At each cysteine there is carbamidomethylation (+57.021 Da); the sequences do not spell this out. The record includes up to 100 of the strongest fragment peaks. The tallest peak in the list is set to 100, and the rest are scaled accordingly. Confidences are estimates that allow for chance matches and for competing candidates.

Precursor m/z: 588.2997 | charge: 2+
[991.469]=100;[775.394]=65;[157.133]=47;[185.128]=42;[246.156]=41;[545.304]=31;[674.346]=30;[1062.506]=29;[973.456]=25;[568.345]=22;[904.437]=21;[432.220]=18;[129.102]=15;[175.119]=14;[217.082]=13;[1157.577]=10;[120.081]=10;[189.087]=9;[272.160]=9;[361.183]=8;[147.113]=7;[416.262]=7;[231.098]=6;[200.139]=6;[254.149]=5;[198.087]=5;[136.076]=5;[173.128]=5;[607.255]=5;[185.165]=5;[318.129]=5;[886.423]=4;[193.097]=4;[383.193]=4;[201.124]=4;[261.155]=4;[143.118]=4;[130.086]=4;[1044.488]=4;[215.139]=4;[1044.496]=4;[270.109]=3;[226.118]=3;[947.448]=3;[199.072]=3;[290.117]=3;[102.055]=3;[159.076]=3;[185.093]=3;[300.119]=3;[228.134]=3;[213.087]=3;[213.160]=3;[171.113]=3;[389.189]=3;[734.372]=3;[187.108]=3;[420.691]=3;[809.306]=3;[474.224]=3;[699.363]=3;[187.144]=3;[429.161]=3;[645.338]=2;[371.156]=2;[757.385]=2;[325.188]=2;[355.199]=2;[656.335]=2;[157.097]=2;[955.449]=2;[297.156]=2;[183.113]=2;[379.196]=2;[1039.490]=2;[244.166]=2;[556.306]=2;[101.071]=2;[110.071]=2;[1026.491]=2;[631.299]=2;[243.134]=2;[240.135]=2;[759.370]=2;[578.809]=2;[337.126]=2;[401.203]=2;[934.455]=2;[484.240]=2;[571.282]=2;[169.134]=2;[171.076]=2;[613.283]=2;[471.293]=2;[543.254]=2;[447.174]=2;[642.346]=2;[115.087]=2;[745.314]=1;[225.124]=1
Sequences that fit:
* LASETELADAR	confident, 99%
PTMs: none
Calculated mass: 1174.5830 Da
Mass error: +1.6 ppm
Share of listed intensity explained: 72%
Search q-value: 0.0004
Explained peaks:
m/z 175.12: y(1) +R
m/z 246.16: y(2) +A
m/z 361.18: y(3) +D
m/z 432.22: y(4) +A
m/z 545.30: y(5) +L
m/z 674.35: y(6) +E
m/z 775.39: y(7) +T
m/z 904.44: y(8) +E
m/z 991.47: y(9) +S
m/z 1062.51: y(10) +A
m/z 185.13: b(2) +LA
m/z 272.16: b(3) +S
m/z 401.20: b(4) +E
m/z 631.30: b(6) +TE
m/z 656.34: y(6)-H2O
m/z 757.39: y(7)-H2O
m/z 379.20: y(7)-H2O^2
m/z 886.42: y(8)-H2O
m/z 973.46: y(9)-H2O
m/z 1044.50: y(10)-H2O
m/z 254.15: b(3)-H2O
m/z 383.19: b(4)-H2O
m/z 484.24: b(5)-H2O
m/z 613.28: b(6)-H2O
m/z 157.13: a(2)
m/z 244.17: a(3)
m/z 159.08: internal AS
m/z 189.09: internal SE-CO
m/z 199.07: internal SE-H2O
m/z 213.09: internal ET-H2O
m/z 215.14: internal EL-CO
m/z 217.08: internal SE
m/z 225.12: internal EL-H2O
m/z 231.10: internal ET
m/z 243.13: internal EL
m/z 300.12: internal SET-H2O
m/z 318.13: internal SET
m/z 447.17: internal SETE
m/z 102.06: imm(E)

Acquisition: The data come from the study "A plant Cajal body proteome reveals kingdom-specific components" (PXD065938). The material is from Nicotiana benthamiana. Digestion enzyme: trypsin. Charge deconvolution was applied to those fragments whose charge was readable.